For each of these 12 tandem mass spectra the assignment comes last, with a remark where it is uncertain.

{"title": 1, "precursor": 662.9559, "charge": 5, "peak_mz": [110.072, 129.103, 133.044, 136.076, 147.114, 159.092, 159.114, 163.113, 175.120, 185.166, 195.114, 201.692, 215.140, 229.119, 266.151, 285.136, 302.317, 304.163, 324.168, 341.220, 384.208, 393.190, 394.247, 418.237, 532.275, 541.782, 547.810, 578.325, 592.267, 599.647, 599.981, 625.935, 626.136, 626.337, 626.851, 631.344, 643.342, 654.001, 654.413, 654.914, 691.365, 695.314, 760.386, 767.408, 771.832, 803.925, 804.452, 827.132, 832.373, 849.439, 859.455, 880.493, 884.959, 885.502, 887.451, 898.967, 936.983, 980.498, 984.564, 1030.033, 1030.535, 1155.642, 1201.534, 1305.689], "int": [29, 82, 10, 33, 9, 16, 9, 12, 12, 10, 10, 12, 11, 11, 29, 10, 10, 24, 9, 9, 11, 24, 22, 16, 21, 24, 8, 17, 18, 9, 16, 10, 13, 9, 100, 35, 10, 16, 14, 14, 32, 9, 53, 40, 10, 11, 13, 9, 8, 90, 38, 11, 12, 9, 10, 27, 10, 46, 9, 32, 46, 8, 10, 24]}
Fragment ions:
110.072 → Imm-H
136.076 → Imm-Y
159.092 → Imm-W
159.114 → a2
175.120 → y1
195.114 → internal PP
229.119 → internal VE
266.151 → internal PPA
304.163 → y2
324.168 → b3
394.247 → internal PPAK
418.237 → y11+++
532.275 → y4
578.325 → y10++
599.647 → b16+++
599.981 → b16+++ isotope
626.851 → y11++
631.344 → y5
654.001 → b17+++
695.314 → b7
760.386 → y6
827.132 → y21+++
832.373 → b8
859.455 → y7
898.967 → b16++
980.498 → b17++
1030.033 → b18++
1030.535 → b18++ isotope
1155.642 → y10
Candidate: VSHQAGDHWLIRGPLEYVPPAKVEVVEER 0.90

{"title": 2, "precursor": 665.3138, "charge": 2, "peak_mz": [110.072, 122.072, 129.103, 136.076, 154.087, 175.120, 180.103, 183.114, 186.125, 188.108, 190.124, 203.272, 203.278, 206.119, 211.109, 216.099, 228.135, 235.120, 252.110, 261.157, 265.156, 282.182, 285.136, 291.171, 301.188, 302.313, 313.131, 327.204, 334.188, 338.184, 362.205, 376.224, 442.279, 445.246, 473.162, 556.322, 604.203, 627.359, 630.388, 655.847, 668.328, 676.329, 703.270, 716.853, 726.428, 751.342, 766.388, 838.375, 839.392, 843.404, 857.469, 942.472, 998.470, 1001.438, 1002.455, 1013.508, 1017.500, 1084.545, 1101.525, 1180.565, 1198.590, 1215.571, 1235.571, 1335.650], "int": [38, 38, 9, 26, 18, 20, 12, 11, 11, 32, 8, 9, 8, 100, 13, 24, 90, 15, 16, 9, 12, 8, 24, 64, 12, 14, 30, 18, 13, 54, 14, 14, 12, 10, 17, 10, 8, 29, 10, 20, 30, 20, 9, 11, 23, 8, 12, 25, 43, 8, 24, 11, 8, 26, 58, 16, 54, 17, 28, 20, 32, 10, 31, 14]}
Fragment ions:
136.076 → Imm-Y
175.120 → y1
216.099 → b3
751.342 → y6
838.375 → y7
1001.438 → y8
Candidate: TGGLYSC[+57.0215]DITSR 0.90

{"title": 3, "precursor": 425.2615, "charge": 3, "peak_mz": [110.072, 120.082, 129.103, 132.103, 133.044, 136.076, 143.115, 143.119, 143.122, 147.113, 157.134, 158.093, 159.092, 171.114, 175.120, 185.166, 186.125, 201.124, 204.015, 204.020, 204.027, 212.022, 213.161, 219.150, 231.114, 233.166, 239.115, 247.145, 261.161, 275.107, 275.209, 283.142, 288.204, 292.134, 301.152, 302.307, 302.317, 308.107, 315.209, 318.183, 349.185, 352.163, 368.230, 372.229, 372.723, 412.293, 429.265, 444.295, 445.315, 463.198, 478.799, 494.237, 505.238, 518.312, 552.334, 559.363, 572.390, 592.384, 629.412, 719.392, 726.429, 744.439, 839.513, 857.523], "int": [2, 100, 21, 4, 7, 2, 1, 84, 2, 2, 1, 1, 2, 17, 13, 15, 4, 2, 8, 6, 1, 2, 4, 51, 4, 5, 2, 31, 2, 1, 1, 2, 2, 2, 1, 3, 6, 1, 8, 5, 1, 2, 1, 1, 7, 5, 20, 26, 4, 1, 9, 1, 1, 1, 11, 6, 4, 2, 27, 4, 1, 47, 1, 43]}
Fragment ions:
120.082 → Imm-F
143.119 → a2
158.093 → y1-NH3
171.114 → b2
175.120 → y1
185.166 → internal VI-CO
186.125 → internal GK
213.161 → internal VI
219.150 → internal FV-CO
233.166 → internal LF-CO
247.145 → internal FV
261.161 → internal LF
288.204 → y2
301.152 → internal DGK
315.209 → y6++
318.183 → b3
372.723 → y7++
429.265 → y8++
444.295 → y4
478.799 → y9++
552.334 → y10++
572.390 → y5
629.412 → y6
726.429 → y7-H2O
744.439 → y7
839.513 → y8-H2O
857.523 → y8
Candidate: GLFVIDGKGVLR 0.99

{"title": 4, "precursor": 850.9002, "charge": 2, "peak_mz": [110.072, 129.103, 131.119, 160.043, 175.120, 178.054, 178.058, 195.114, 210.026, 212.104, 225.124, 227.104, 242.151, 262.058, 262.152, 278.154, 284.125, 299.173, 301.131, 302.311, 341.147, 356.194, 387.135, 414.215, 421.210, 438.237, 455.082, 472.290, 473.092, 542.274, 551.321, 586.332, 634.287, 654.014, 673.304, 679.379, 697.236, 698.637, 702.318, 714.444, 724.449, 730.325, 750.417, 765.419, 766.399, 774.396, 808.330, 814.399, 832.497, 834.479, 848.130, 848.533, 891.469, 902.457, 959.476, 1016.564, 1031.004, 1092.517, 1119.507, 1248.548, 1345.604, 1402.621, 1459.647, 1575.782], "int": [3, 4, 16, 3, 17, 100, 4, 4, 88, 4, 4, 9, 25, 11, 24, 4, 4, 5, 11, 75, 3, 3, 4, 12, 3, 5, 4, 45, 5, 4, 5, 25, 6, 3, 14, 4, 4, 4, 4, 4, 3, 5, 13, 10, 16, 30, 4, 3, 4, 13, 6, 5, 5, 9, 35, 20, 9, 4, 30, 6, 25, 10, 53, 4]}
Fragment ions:
175.120 → y1
212.104 → internal NP
225.124 → b2-NH3
227.104 → internal PE
242.151 → b2
262.152 → y2
284.125 → internal GPE
299.173 → b3
341.147 → internal GGPE
356.194 → b4
387.135 → internal PEC[+57.0215]
472.290 → y4
586.332 → y5
673.304 → y12++
730.325 → y14++
774.396 → y7
902.457 → y8
959.476 → y9
1119.507 → y10
1248.548 → y11
1345.604 → y12
1402.621 → y13
1459.647 → y14
Candidate: LQGGPEC[+57.0215]GQGMNPISR 0.99

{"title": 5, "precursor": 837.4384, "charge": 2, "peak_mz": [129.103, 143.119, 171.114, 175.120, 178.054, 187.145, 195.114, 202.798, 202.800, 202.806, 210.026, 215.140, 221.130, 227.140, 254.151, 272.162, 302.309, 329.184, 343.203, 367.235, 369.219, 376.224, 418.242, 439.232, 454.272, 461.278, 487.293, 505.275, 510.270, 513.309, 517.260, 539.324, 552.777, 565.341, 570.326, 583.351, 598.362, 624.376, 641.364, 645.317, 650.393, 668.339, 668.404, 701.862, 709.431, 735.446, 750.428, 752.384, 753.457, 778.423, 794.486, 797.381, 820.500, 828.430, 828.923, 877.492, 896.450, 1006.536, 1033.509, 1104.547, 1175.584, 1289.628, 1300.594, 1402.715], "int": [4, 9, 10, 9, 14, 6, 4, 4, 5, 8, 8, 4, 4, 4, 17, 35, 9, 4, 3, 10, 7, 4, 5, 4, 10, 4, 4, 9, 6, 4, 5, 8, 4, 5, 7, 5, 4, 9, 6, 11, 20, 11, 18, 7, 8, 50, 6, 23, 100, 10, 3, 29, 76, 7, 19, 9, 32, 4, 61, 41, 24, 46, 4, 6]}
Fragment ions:
143.119 → a2
171.114 → b2
175.120 → y1
187.145 → internal IT-CO
215.140 → internal IT
254.151 → b3-H2O
272.162 → b3
329.184 → internal TIN
367.235 → b4-H2O
418.242 → y4
505.275 → y5
517.260 → y9++
552.777 → y10++
570.326 → b6
641.364 → b7
645.317 → y12++
668.339 → y6
701.862 → y13++
750.428 → a8
752.384 → y14++
778.423 → b8
797.381 → y7
828.430 → p-H2O++
828.923 → p-NH3++
877.492 → b9
896.450 → y8
1006.536 → b10
1033.509 → y9
1104.547 → y10
1175.584 → y11
1289.628 → y12
1402.715 → y13
Candidate: GITINAAHVEYSTAAR 0.99

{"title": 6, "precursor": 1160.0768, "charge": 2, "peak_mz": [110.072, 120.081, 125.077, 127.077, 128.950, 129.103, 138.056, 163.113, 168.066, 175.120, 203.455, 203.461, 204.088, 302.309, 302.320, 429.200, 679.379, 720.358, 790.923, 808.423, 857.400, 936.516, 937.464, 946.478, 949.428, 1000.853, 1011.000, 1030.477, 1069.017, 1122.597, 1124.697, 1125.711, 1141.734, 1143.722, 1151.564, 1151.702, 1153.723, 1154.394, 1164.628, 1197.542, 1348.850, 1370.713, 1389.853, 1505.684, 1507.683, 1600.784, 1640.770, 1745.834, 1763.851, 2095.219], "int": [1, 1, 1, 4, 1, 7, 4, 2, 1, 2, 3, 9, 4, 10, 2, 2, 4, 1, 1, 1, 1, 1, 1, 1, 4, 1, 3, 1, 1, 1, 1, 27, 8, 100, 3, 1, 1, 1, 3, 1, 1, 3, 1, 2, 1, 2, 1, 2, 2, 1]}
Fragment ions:
120.081 → Imm-F
129.103 → y1-H2O
429.200 → b4
679.379 → y6
720.358 → b6
808.423 → y7
936.516 → y8
937.464 → y15-NH3++
949.428 → b8
1030.477 → b17++
1122.597 → y9
1151.564 → p-NH3++
1197.542 → b10
1370.713 → y11
1640.770 → b13
1745.834 → y14-NH3
Candidate: IADEKYNDTFWKEFGTNIK 0.90

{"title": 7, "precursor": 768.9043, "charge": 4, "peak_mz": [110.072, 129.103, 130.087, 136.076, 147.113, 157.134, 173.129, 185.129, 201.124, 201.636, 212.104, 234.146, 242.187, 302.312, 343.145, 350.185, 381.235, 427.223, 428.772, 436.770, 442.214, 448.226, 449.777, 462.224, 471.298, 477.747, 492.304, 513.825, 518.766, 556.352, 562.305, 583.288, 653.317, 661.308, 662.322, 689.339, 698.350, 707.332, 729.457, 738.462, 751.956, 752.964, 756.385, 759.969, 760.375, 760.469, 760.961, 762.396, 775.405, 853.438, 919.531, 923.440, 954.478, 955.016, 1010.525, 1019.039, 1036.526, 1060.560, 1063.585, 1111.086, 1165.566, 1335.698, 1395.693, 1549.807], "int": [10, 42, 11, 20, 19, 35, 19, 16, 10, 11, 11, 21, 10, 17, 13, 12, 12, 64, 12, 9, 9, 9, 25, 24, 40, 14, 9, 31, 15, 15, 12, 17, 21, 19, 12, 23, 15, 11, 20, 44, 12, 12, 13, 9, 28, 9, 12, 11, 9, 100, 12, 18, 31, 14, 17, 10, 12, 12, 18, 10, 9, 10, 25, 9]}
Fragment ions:
110.072 → Imm-H
129.103 → y1-H2O
130.087 → y1-NH3
136.076 → Imm-Y
147.113 → y1
157.134 → a2
173.129 → internal LS-CO
185.129 → b2
201.124 → internal LS
212.104 → internal PN
242.187 → y2-H2O
343.145 → internal PNM
350.185 → y6++
427.223 → y8++
442.214 → internal PNMV
462.224 → b8++
477.747 → y9++
518.766 → b9++
562.305 → y5
583.288 → b10++
653.317 → b12-H2O++
661.308 → b6
662.322 → b12++
689.339 → y13-H2O++
698.350 → y13++
756.385 → y7
760.375 → b7
762.396 → y14++
775.405 → b14++
853.438 → y8
923.440 → b8
954.478 → y9
1010.525 → b18++
1019.039 → y19++
1036.526 → b9
1165.566 → b10
1395.693 → y13
1549.807 → b14
Candidate: ALSDHHVYLEGTLLKPNMVTPGHAC[+57.0215]AIK 0.99

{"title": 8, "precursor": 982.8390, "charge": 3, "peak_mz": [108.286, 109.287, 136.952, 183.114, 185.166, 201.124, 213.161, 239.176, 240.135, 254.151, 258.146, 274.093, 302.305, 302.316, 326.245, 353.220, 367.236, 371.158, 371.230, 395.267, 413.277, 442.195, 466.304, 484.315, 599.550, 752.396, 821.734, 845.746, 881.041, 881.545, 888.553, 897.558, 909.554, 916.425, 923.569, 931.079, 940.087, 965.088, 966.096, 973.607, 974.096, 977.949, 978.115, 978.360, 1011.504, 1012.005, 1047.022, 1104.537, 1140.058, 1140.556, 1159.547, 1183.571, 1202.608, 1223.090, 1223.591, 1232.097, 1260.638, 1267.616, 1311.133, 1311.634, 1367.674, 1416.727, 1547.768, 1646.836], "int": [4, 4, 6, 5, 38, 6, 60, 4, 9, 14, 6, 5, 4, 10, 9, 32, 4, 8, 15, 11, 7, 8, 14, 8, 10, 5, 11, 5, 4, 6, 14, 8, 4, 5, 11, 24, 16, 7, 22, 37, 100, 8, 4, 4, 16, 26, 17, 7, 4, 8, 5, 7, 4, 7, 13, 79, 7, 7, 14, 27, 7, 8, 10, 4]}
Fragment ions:
183.114 → internal IS-H2O
185.166 → a2
201.124 → internal IS
213.161 → b2
240.135 → internal EK-H2O
258.146 → internal EK
326.245 → b3
371.158 → internal PSAD
395.267 → b4-H2O
413.277 → b4
442.195 → internal PSADA
466.304 → b5-H2O
484.315 → b5
752.396 → y6
1011.504 → y17++
1012.005 → y17++ isotope
1047.022 → y18++
1104.537 → y19++
1140.058 → y20++
1140.556 → y20++ isotope
1183.571 → y21++
1223.090 → y22-H2O++
1223.591 → y22-NH3++
1232.097 → y22++
1260.638 → y10
1267.616 → y23++
1311.133 → y24++
1311.634 → y24++ isotope
1367.674 → y25++
1416.727 → y12
1547.768 → y13
1646.836 → y14
Candidate: VIISAPSADAPMFVMGVNHEKYNNTLK 0.99

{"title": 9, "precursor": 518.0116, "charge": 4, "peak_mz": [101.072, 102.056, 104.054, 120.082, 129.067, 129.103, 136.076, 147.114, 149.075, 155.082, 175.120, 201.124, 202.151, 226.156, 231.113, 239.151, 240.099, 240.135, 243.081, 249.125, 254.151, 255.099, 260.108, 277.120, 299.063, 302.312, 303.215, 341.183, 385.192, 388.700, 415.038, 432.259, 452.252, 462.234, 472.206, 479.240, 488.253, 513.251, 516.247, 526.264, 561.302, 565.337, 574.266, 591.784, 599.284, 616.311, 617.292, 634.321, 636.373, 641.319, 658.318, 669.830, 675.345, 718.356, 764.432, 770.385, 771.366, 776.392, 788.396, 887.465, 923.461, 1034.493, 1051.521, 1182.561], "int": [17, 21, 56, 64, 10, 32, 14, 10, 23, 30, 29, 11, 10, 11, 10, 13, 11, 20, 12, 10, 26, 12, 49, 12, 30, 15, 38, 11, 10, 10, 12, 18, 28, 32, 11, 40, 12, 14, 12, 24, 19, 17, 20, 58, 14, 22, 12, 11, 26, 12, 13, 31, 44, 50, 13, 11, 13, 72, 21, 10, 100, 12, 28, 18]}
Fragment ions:
101.072 → a1
102.056 → Imm-E
104.054 → Imm-M
120.082 → Imm-F
155.082 → internal PG
175.120 → y1
231.113 → internal FT-H2O
239.151 → b2-H2O
240.135 → b2-NH3
249.125 → internal FT
254.151 → internal PGV
260.108 → internal MQ
277.120 → internal FE
303.215 → y2
385.192 → internal PGVM
388.700 → y6++
432.259 → y3
462.234 → y7++
479.240 → y12+++
513.251 → internal PGVMQ
516.247 → b4-NH3
526.264 → y8++
561.302 → y4
591.784 → y9++
616.311 → b5-H2O
617.292 → b5-NH3
634.321 → b5
641.319 → y10++
658.318 → y5-NH3
669.830 → y11++
675.345 → y5
718.356 → y12++
770.385 → b7-H2O
771.366 → b7-NH3
776.392 → y6
788.396 → b7
887.465 → b8
923.461 → y7
1034.493 → y8-NH3
1051.521 → y8
1182.561 → y9
Candidate: QKFETPGVMQFTNEEKR 0.99

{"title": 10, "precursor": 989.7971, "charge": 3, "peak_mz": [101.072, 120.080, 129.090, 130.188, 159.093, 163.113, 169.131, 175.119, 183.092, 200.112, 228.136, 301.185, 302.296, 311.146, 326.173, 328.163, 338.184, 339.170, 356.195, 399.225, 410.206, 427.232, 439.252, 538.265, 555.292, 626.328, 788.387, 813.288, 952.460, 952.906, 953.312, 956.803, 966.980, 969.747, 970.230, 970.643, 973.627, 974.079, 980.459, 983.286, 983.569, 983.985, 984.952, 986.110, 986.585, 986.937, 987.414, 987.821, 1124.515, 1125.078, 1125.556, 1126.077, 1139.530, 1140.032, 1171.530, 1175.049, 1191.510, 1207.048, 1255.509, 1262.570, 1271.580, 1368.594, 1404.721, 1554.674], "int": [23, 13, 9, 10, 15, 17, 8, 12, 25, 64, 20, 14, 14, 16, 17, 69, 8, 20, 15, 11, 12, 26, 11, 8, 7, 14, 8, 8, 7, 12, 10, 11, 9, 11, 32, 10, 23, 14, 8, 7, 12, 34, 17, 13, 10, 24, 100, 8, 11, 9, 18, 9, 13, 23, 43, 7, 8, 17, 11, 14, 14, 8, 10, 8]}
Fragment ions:
101.072 → Imm-Q
120.080 → Imm-F
159.093 → Imm-W
175.119 → y1
326.173 → internal PVE
328.163 → b3
356.195 → internal QQV
410.206 → b4-NH3
427.232 → b4
538.265 → b5-NH3
555.292 → b5
626.328 → b6
1139.530 → y19-CH4SO++
1140.032 → y19-CH4SO++ isotope
1171.530 → y19++
1175.049 → y20-CH4SO++
1191.510 → y10-CH4SO
1207.048 → y20++
1255.509 → y10
1262.570 → y21-NH3++
1368.594 → y11
1554.674 → y12
Candidate: AQQVQAPVELFSDWLM[+15.9949]TGHAC[+57.0215]EFMR 0.60 / AQQVQAPVELFSDWLMTGHAC[+57.0215]EFM[+15.9949]R 0.30
Too few site-determining ions to place the modification firmly.

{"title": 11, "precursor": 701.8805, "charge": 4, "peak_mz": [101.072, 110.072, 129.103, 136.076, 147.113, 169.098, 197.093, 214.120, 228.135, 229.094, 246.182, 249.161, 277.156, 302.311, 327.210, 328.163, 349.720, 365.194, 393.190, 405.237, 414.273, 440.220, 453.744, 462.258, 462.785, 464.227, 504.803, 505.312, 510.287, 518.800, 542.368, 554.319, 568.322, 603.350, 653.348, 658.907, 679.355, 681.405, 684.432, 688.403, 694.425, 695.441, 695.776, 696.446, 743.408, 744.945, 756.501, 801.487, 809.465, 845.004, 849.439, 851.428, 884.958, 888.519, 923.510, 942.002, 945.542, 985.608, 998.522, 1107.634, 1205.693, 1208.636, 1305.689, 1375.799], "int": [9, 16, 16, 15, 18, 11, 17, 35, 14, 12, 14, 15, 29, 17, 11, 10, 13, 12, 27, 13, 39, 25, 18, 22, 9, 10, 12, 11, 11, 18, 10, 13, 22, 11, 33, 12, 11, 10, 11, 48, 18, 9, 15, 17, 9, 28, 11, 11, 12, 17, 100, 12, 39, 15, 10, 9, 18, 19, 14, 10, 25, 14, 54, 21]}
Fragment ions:
101.072 → Imm-Q
110.072 → Imm-H
129.103 → y1-H2O
147.113 → y1
246.182 → y2
393.190 → internal PGTH
405.237 → b7++
453.744 → b8-NH3++
462.258 → b8++
510.287 → b9-NH3++
518.800 → b9++
554.319 → b10++
568.322 → b5
653.348 → y11++
681.405 → b6
809.465 → b7
849.439 → y15++
851.428 → y7
884.958 → y16++
923.510 → b8
998.522 → y18++
1107.634 → b10
1208.636 → y10
1305.689 → y11
Candidate: RKPADLQNLAPGTHPPFITFNNEVK 0.90

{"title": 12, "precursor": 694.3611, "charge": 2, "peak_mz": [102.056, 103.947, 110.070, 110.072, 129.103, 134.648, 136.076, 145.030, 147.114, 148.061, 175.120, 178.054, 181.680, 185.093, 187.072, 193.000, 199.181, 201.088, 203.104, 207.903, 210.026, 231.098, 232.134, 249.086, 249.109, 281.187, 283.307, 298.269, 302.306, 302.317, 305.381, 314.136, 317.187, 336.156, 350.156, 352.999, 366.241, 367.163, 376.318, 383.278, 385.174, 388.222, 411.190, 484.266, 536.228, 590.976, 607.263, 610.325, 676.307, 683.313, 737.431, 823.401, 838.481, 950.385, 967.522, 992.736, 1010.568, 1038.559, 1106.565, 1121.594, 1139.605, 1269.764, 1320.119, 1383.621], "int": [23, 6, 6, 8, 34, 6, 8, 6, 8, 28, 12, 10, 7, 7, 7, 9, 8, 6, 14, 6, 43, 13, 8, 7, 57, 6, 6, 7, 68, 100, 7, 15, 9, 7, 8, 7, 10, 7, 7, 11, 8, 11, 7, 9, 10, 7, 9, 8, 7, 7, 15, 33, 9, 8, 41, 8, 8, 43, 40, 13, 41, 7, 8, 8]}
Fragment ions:
102.056 → Imm-E
148.061 → y1
199.181 → a2
231.098 → y2-H2O
249.109 → y2
350.156 → y3
383.278 → b3
484.266 → b9++
737.431 → b7
838.481 → b8
967.522 → b9
1010.568 → a10
1038.559 → b10
1121.594 → b11-H2O
1139.605 → b11
Candidate: IIRGPAETEATTE 0.99

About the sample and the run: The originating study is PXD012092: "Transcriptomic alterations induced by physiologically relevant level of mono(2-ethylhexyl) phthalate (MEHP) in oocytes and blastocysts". In terms of species, the sample is from Bos taurus. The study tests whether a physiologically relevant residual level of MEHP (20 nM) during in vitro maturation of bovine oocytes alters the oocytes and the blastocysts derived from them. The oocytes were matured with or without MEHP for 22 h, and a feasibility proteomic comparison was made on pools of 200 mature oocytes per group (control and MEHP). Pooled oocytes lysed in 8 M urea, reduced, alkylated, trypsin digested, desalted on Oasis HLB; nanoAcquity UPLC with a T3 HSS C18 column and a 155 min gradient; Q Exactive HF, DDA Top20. Sample details: material: in vitro matured oocytes (pool of 200). enzyme=trypsin.